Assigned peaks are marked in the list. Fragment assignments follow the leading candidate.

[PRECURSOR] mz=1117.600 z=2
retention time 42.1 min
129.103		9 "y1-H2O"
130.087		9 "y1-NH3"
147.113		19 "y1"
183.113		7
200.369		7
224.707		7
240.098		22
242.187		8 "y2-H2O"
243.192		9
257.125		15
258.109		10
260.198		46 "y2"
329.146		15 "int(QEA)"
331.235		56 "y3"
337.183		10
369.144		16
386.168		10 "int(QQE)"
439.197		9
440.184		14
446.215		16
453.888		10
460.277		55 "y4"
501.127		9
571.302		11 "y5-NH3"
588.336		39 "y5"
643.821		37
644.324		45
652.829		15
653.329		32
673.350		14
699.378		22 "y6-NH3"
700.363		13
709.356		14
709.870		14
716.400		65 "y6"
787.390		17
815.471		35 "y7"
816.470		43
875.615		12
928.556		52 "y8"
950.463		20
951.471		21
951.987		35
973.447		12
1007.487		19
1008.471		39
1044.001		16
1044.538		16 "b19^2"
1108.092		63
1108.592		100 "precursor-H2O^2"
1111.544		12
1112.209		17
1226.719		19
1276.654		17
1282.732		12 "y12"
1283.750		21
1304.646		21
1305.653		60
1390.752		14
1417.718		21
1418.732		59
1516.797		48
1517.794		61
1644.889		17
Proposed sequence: (ac)-NYKLGGNYGPTVLVQQEALK
Posterior probability: 0.85
Mods: acetylation on the N-terminus | Calculated mass: 2233.1743 Da | Bond coverage: 9 of 19 | Protein match: Branched-chain-amino-acid aminotransferase, mitochondrial (BCAT2, O15382) | Position in protein: 227-246 | Precursor neutral mass: 2233.185 Da | Order not shown by the fragments: N1-Y8, G9-V12

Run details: The sample was prepared from Homo sapiens. Ions fragmented via HCD.